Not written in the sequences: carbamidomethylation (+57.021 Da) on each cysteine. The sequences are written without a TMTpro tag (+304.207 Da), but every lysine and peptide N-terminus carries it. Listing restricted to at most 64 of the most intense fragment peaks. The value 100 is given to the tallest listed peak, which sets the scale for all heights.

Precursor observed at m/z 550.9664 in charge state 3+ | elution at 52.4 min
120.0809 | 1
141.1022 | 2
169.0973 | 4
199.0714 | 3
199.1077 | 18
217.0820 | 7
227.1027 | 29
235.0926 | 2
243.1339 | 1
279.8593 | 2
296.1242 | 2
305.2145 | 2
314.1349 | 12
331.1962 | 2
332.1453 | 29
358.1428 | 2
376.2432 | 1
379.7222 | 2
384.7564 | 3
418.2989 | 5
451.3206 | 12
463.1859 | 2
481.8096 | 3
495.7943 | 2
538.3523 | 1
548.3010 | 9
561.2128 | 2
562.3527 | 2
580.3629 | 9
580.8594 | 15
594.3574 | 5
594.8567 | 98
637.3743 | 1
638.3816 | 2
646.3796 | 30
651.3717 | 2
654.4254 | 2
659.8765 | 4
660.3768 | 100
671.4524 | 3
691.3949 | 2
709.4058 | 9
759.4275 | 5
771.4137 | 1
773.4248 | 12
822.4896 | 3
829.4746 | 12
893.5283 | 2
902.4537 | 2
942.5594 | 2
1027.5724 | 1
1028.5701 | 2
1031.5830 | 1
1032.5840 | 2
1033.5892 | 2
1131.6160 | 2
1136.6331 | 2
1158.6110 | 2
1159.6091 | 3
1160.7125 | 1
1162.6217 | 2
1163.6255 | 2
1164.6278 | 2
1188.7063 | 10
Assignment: LPRPPPPEMPES
Estimated probability: 99%
Could also be: nothing close
Mods: only the fixed ones; Intensity explained: 66%; Bond coverage: 8 of 11; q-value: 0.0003; From protein: Solute carrier family 25 member 3 (Slc25a3, Q8VEM8); Position in protein: 337-348; Taxon: Mus musculus; Neutral mass: 1649.877 Da
Identified fragments: 199.1077 int(PE-CO), 217.0820 y2-H2O, 227.1027 int(PE), 235.0926 y2, 305.2145 tag ion, 314.1349 y3-H2O, 332.1453 y3, 358.1428 int(PEM), 376.2432 b4-NH3++, 384.7564 b4++, 418.2989 b1, 463.1859 y4, 481.8096 b6++, 594.8567 b8++, 651.3717 b9-H2O++, 654.4254 b3-NH3, 660.3768 b9++, 671.4524 b3, 773.4248 b11++, 1160.7125 a8, 1188.7063 b8

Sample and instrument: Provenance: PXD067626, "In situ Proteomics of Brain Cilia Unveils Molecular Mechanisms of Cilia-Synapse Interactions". This sample is of Mus musculus origin. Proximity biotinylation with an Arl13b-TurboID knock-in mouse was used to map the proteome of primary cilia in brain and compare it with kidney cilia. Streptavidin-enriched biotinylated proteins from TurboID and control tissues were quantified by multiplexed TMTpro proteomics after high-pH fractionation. Sample details: extract: streptavidin-enriched biotinylated proteins; fraction: fraction 5. The protein sample was treated with trypsin for digestion. Which fragmentation method? HCD.